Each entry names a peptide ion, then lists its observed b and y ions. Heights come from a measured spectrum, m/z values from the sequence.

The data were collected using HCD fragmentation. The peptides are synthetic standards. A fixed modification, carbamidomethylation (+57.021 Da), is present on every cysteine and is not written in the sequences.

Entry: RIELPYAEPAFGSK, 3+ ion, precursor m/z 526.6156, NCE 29
#1 147.113[9] <y1>
#2 291.166[11] <y3>
#3 303.666[36] <y6 2+>
#4 305.190[27] <b5 2+>
#5 399.235[17] <b3>
#6 438.235[19] <y4>
#7 509.272[17] <y5>
#8 512.319[100] <b4>
#9 606.325[97] <y6>
#10 735.367[21] <y7>
#11 772.435[60] <b6>
#12 806.404[30] <y8>
#13 843.472[38] <b7>
#14 969.468[12] <y9>
#15 972.515[17] <b8>

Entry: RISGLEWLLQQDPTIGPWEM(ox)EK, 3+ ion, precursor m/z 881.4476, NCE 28
#1 147.113[6] <y1>
#2 276.155[4] <y2>
#3 418.186[13] <y6 2+>
#4 421.730[16] <b7 2+>
#5 423.191[14] <y3>
#6 446.697[6] <y7 2+>
#7 478.272[24] <b8 2+>
#8 503.239[5] <y8 2+>
#9 527.330[6] <b5>
#10 534.814[9] <b9 2+>
#11 552.233[7] <y4>
#12 602.289[42] <y10 2+>
#13 656.373[38] <b6>
#14 662.872[11] <b11 2+>
#15 720.386[6] <b12 2+>
#16 819.436[6] <b14 2+>
#17 835.365[28] <y6>
#18 842.452[57] <b7>
#19 892.387[100] <y7>
#20 955.536[93] <b8>
#21 1005.471[20] <y8>
#22 1068.620[67] <b9>
#23 1106.519[10] <y9>
#24 1196.679[34] <b10>
#25 1203.571[94] <y10>
#26 1318.598[31] <y11>
#27 1324.737[12] <b11>
#28 1439.764[44] <b12>

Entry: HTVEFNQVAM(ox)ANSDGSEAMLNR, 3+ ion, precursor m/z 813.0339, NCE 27
#1 175.119[29] <y1>
#2 239.114[13] <b2>
#3 289.162[34] <y2>
#4 364.672[17] <b6 2+>
#5 402.246[44] <y3>
#6 428.701[62] <b7 2+>
#7 467.225[23] <b4>
#8 478.235[66] <b8 2+>
#9 513.754[65] <b9 2+>
#10 533.286[34] <y4>
#11 587.271[30] <b10 2+>
#12 604.324[23] <y5>
#13 614.293[32] <b5>
#14 728.336[27] <b6>
#15 733.366[31] <y6>
#16 820.398[25] <y7>
#17 856.395[96] <b7>
#18 877.420[67] <y8>
#19 955.463[100] <b8>
#20 992.447[62] <y9>
#21 1026.500[69] <b9>
#22 1079.479[72] <y10>
#23 1173.536[23] <b10>
#24 1193.521[62] <y11>
#25 1244.573[18] <b11>
#26 1264.559[43] <y12>
#27 1411.594[19] <y13>
#28 1482.631[26] <y14>

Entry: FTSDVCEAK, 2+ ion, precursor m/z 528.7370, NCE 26
#1 147.113[6] <y1>
#2 218.150[6] <y2>
#3 249.123[48] <b2>
#4 347.193[2] <y3>
#5 404.679[3] <y7 2+>
#6 451.182[2] <b4>
#7 455.203[6] <y8 2+>
#8 507.223[13] <y4>
#9 606.292[13] <y5>
#10 721.319[11] <y6>
#11 808.351[100] <y7>
#12 909.398[24] <y8>

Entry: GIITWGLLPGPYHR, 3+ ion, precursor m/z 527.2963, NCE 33
#1 171.113[14] <b2>
#2 175.119[7] <y1>
#3 284.197[8] <b3>
#4 286.651[5] <y4 2+>
#5 312.178[4] <y2>
#6 315.161[2] <y5 2+>
#7 363.688[33] <y6 2+>
#8 385.245[5] <b4>
#9 420.230[5] <y7 2+>
#10 475.241[1] <y3>
#11 476.772[1] <y8 2+>
#12 505.283[3] <y9 2+>
#13 571.324[4] <b5>
#14 572.294[6] <y4>
#15 598.322[4] <y10 2+>
#16 628.345[1] <b6>
#17 629.315[11] <y5>
#18 648.846[2] <y11 2+>
#19 705.388[1] <y12 2+>
#20 726.368[100] <y6>
#21 741.429[1] <b7>
#22 839.452[12] <y7>
#23 952.536[2] <y8>
#24 1009.558[12] <y9>
#25 1195.637[2] <y10>